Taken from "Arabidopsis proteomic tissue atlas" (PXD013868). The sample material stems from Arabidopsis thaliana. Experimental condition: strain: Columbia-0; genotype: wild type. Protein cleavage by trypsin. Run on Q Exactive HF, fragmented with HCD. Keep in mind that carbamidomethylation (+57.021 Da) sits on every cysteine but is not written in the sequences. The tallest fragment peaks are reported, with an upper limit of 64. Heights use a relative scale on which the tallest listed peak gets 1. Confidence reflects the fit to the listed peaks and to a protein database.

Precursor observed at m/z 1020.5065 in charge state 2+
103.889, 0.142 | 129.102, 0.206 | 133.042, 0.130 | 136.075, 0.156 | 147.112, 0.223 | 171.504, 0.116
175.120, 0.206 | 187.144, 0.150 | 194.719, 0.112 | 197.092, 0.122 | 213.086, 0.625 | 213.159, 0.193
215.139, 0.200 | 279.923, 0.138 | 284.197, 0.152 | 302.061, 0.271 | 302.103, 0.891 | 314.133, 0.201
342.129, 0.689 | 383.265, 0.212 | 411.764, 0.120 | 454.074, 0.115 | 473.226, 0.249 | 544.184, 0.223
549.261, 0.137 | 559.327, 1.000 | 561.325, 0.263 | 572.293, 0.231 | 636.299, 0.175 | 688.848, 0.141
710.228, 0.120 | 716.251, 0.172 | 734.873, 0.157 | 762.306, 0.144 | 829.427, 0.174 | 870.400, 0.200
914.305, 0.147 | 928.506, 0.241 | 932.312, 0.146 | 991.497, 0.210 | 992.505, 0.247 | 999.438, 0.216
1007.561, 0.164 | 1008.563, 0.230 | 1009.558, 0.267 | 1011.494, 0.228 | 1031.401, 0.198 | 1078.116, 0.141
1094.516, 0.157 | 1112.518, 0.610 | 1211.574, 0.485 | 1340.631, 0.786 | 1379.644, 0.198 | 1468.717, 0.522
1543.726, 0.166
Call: TLEEVKEVLEYASGSETR
Estimated confidence: confident
Calculated monoisotopic mass: 2039.0059 Da | Matched intensity: 37% | Observed mass: 2038.998 Da | Stretches of unproven order: T1-L2, Y11-A12, G14-T17
Peak assignments: 136.075 imm(Y), 175.120 y1, 187.144 a2, 215.139 b2, 473.226 b4, 549.261 y5, 572.293 b5, 636.299 y6, 734.873 y13^2+, 829.427 b7, 870.400 y8, 928.506 b8, 999.438 y9, 1011.494 parent-H2O^2+, 1094.516 y10-H2O, 1112.518 y10, 1211.574 y11, 1340.631 y12, 1468.717 y13